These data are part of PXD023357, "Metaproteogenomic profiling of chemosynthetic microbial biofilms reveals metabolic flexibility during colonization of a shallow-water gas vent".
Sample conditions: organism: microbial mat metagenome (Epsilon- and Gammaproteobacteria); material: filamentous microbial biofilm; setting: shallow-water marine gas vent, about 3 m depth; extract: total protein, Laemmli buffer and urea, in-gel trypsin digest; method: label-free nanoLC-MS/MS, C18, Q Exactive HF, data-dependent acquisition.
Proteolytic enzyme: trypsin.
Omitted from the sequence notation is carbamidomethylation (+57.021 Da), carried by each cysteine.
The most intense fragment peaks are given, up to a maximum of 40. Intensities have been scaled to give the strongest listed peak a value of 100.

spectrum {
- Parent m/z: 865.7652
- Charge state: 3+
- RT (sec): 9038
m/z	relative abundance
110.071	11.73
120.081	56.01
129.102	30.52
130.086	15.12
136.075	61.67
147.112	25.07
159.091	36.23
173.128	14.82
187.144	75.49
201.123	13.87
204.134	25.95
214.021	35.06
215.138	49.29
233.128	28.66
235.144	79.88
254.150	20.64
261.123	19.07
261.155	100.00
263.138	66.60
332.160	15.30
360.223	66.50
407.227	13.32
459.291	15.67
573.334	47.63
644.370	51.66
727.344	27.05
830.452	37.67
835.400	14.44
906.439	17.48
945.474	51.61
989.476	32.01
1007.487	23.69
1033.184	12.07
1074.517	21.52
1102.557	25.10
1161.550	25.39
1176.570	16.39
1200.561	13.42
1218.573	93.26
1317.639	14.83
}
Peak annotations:
147.112 → y1
204.134 → y2
261.155 → y3
360.223 → y4
459.291 → y5
573.334 → y6
644.370 → y7
830.452 → y8
945.474 → y9
1074.517 → y10
1161.550 → y11
1218.573 → y12
1317.639 → y13
263.138 → b2
835.400 → b7
906.439 → b8
1007.487 → b9
129.102 → y1-H2O
130.086 → y1-NH3
1200.561 → y12-H2O
989.476 → b9-H2O
1102.557 → b10-H2O
235.144 → a2
173.128 → int TV-CO
187.144 → int TI-CO
201.123 → int TV
215.138 → int TI
136.075 → Imm-Y
159.091 → Imm-W
Sequence: YVLGECLATIGTVGSEDWANVVGGK
P(correct): 99%
Modifications: only the fixed ones | Elemental formula: C114H179N29O38S | Calculated monoisotopic mass: 2594.2687 Da | Precursor error: +2.0 ppm | Matched intensity: 82% | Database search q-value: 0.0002